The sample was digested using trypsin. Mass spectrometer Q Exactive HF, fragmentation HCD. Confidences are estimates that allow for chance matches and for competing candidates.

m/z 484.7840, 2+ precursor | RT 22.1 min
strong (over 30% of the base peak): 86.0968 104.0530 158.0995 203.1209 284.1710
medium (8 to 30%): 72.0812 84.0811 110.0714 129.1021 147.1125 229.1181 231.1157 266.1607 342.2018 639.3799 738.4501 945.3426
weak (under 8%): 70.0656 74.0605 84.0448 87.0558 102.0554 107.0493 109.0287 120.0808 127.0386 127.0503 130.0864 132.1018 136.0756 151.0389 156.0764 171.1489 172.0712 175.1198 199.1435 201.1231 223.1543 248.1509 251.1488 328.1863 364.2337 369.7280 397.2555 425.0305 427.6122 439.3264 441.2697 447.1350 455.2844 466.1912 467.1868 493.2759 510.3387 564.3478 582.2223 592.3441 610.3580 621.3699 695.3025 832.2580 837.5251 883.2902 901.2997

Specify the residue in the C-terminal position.
That is lysine (K).

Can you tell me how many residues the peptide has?
8 amino acid residues.

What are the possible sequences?
MVVELLHK
Assignment confidence: near certain, 99%

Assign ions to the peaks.
72.0812 V immonium; 84.0448 E-H2O immonium; 84.0811 K-NH3 immonium; 86.0968 L/I immonium; 102.0554 E immonium; 104.0530 M immonium; 110.0714 H immonium; 129.1021 y1-H2O; 130.0864 y1-NH3; 147.1125 y1; 171.1489 internal-VV-CO; 199.1435 internal-VV; 201.1231 internal-VE-CO; 203.1209 a2; 223.1543 internal-LH-CO; 229.1181 internal-VE; 231.1157 b2; 251.1488 internal-LH; 266.1607 y2-H2O; 284.1710 y2; 328.1863 internal-VVE; 342.2018 internal-VEL; 364.2337 internal-LLH; 369.7280 y6²⁺; 397.2555 y3; 441.2697 internal-VVEL; 455.2844 internal-VELL; 493.2759 internal-ELLH; 510.3387 y4; 621.3699 y5-H2O; 639.3799 y5; 738.4501 y6; 837.5251 y7

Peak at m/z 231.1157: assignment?
m/z 231.1157 is identified as b2, representing the first 2 residues (MV), charge 1+.